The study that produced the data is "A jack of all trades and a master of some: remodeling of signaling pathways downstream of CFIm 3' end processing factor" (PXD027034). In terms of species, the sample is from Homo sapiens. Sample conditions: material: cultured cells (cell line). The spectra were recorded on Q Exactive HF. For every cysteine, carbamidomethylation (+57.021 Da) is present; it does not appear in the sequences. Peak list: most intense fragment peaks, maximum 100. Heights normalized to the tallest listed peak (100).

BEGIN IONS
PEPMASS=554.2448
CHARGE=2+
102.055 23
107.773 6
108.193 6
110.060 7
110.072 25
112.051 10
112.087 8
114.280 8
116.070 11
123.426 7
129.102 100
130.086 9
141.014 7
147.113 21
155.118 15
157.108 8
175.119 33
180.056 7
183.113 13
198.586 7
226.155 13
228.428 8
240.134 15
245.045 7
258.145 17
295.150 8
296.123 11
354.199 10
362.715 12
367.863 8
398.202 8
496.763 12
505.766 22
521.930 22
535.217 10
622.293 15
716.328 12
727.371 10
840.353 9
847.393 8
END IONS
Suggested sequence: no reliable match